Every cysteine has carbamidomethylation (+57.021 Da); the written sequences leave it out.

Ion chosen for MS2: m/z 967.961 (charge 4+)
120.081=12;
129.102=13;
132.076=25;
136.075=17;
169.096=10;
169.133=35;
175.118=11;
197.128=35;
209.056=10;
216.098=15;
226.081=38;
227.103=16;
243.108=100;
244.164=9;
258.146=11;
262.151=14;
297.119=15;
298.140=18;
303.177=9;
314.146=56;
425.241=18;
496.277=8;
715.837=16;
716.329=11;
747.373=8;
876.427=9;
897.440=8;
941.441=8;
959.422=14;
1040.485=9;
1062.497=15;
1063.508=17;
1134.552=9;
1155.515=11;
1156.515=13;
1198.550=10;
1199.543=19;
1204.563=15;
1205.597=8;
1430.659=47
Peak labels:
imm F 120.081
y1-18 129.102
imm Y 136.075
internal AP 169.096
internal PV-28 169.133
internal PV 197.128
b2-17 226.081
internal PE 227.103
b2 243.108
y2-18 258.146
b3-17 297.119
internal PEA 298.140
b3 314.146
internal PVLD 425.241
internal PVLDA 496.277
y13^2+ 715.837
y7 876.427
y9 1062.497
y9 isotope 1063.508
b35^3+ 1198.550
y11 1204.563
y13 1430.659
Sequences that fit: {"NQAPVLDAPFANHLGNGYSASSNLPEAAADEEKVDEK": "60%", "anything else": "40%"}
Measured neutral mass: 3867.815 Da

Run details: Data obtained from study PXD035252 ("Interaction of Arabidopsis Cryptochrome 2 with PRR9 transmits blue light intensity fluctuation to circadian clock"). The material is from Arabidopsis thaliana. The sample: genotype: PRR9:PRR9-GFP transgenic; material: seedlings; treatment: blue light 40 µmol m-2 s-1; time: 5 h blue light from ZT0 (ZT5); medium: MS medium with 3% sucrose; extract: GFP-Trap immunoprecipitation of PRR9-GFP, on-bead trypsin digest. The proteins had been digested by trypsin. The peptide ions were fragmented by HCD; the mass spectrometer was Orbitrap Fusion Lumos.